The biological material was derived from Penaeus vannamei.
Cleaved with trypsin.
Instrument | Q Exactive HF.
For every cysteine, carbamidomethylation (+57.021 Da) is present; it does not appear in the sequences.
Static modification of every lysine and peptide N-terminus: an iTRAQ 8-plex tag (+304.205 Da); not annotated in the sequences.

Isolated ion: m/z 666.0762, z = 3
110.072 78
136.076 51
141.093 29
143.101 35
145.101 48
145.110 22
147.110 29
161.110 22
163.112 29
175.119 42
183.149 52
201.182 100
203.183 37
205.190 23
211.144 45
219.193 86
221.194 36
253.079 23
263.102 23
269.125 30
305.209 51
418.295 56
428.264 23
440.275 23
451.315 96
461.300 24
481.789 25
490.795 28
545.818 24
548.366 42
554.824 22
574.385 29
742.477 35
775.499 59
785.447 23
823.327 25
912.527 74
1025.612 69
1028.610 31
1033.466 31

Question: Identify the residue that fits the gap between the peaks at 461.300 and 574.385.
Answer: Peak-to-peak difference 113.085; matches leucine or isoleucine (L/I), residue mass 113.084.

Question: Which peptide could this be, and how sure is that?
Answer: GVLPAHTQLPNLK (confident)

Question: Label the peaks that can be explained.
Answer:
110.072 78 H immonium
136.076 51 unknown
141.093 29 unknown
143.101 35 unknown
145.101 48 unknown
145.110 22 unknown
147.110 29 unknown
161.110 22 unknown
163.112 29 unknown
175.119 42 unknown
183.149 52 unknown
201.182 100 unknown
203.183 37 unknown
205.190 23 unknown
211.144 45 unknown
219.193 86 unknown
221.194 36 unknown
253.079 23 unknown
263.102 23 unknown
269.125 30 unknown
305.209 51 unknown
418.295 56 unknown
428.264 23 unknown
440.275 23 b6²⁺
451.315 96 y1
461.300 24 b2
481.789 25 b7-H2O²⁺
490.795 28 b7²⁺
545.818 24 b8-H2O²⁺
548.366 42 unknown
554.824 22 b8²⁺
574.385 29 b3
742.477 35 b5
775.499 59 y4
785.447 23 unknown
823.327 25 unknown
912.527 74 unknown
1025.612 69 unknown
1028.610 31 unknown
1033.466 31 unknown

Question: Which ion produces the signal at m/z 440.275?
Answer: The peak at m/z 440.275 comes from b6²⁺, that is, the first 6 residues (GVLPAH), charge 2+.